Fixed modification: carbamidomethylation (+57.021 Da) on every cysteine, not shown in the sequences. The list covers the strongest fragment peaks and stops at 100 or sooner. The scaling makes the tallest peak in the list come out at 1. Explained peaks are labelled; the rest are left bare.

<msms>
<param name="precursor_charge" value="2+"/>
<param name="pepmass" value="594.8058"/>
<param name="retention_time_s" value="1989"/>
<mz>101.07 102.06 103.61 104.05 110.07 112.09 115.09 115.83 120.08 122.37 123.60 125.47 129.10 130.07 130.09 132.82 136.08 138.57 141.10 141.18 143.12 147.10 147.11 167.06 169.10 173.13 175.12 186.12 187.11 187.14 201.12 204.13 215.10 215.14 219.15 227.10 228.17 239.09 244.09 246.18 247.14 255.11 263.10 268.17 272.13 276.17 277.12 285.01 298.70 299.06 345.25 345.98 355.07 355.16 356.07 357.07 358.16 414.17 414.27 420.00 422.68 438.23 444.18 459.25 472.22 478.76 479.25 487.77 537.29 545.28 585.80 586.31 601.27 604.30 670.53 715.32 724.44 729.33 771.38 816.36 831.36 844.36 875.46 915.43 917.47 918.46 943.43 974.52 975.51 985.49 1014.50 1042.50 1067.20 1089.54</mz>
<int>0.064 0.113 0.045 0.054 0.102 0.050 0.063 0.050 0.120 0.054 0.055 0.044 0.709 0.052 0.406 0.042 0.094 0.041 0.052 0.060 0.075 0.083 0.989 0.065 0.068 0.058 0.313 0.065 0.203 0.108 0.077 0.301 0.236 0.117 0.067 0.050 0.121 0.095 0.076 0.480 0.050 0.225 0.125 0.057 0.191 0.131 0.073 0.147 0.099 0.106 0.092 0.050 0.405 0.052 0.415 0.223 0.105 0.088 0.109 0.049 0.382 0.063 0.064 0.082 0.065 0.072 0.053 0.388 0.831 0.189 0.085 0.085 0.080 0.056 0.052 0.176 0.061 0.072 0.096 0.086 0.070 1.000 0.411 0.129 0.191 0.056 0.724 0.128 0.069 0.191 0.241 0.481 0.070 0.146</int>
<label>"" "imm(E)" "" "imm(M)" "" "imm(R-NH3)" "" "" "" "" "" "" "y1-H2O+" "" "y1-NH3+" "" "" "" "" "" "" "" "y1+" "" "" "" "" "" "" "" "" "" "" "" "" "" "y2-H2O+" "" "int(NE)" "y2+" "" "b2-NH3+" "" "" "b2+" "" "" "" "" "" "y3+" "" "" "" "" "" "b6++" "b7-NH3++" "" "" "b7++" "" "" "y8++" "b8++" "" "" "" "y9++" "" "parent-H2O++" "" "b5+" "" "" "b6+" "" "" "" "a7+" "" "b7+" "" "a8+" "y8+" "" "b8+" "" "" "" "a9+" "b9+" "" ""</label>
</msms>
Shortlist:
1) DRPTMNEVVK (confidence 99%)
Mods: none
Monoisotopic mass: 1187.5969 Da
Error: +0.2 ppm
Intensity explained: 53%
Cleavages seen: 7 of 9

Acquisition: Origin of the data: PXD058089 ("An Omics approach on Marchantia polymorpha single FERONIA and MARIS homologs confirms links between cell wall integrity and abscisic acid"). The sample is from Marchantia polymorpha. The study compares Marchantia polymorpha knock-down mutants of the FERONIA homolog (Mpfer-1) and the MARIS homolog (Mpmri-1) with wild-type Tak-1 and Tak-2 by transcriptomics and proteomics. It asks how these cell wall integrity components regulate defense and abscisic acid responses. Conditions of this sample: run type: fraction series; material: thallus with rhizoids; pooled conditions: Tak-1, Tak-2, Mpfer-1, Mpmri-1; extract: strong cation exchange fractionation; fraction: SCX fraction 7. Proteins were subjected to digestion with trypsin. How were the spectra acquired? On Q Exactive Plus, using HCD.